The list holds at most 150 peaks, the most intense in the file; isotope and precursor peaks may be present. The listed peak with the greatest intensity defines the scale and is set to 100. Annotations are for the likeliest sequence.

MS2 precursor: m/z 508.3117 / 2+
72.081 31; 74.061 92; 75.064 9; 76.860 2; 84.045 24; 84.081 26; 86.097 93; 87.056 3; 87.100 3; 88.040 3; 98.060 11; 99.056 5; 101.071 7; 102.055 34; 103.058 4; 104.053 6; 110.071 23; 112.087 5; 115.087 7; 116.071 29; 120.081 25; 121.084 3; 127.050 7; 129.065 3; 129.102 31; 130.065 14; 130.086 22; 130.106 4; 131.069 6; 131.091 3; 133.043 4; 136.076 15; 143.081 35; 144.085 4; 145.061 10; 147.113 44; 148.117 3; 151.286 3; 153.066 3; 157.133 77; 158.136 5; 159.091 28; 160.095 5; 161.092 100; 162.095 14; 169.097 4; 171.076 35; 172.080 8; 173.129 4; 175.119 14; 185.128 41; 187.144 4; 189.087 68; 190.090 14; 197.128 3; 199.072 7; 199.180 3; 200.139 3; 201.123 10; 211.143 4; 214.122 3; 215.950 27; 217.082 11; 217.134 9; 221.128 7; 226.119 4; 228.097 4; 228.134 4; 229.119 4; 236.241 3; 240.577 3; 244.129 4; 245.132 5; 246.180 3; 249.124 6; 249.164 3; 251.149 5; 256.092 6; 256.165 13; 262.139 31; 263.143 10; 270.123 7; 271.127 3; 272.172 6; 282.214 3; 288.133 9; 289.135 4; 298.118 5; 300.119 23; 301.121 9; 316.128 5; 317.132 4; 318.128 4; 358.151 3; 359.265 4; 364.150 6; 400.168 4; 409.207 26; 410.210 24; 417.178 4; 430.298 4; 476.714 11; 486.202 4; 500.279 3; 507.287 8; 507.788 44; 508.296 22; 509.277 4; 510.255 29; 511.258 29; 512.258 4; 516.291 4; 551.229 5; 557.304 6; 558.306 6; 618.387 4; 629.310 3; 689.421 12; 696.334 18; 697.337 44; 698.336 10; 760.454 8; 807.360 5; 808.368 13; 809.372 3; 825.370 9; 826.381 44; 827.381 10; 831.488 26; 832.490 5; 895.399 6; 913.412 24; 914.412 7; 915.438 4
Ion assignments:
72.08 → Imm-V
74.06 → Imm-T
75.06 → Imm-T 13C
84.08 → Imm-K-17
86.10 → Imm-L/I
87.10 → Imm-L/I 13C
129.10 → y1-18
130.09 → y1-17
130.11 → y1-18 13C
131.09 → y1-17 13C
147.11 → y1
148.12 → y1 13C
157.13 → a2
158.14 → a2 13C
185.13 → b2
226.12 → internal AAT-18
244.13 → internal AAT
246.18 → y2
256.17 → b3
359.27 → y3
430.30 → y4
618.39 → y6
689.42 → y7
760.45 → y8
831.49 → y9
832.49 → y9 13C
Assignment: AIAAATSALVK - 99%
Modified residues: none
Molecular formula: C45H82N12O14
Precursor mass error: +1.5 ppm
Share of listed intensity explained: 31%
Cleavages seen: 8 of 10
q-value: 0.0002
Measured neutral mass: 1014.609 Da

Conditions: Protease: trypsin. Note that the data were acquired on Q Exactive HF-X with HCD fragmentation.